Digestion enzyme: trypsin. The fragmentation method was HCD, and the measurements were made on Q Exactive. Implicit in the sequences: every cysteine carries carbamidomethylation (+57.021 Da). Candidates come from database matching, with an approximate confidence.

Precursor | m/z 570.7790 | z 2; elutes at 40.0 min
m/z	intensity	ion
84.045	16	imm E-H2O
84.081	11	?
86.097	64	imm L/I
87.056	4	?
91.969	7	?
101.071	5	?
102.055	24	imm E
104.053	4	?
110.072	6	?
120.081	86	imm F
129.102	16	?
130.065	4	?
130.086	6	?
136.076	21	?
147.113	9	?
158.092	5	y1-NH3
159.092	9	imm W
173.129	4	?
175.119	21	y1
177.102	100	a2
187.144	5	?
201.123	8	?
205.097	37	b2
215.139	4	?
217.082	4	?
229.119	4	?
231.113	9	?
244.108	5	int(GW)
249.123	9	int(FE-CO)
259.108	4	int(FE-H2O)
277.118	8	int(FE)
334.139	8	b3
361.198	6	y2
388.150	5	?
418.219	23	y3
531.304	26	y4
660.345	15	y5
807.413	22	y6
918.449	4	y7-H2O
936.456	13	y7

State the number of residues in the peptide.
Residue count: 9.

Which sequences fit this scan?
#1 GFEFELGWR [0.99]

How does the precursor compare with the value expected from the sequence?
Referenced to the computed m/z of 570.7773, the error is +3.0 ppm.

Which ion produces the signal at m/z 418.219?
m/z 418.219 is assigned as y3, that is, the last 3 residues (GWR), charge 1+.

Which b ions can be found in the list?
b2 and b3.

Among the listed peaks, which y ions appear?
y1, y2, y3, y4, y5, y6 and y7.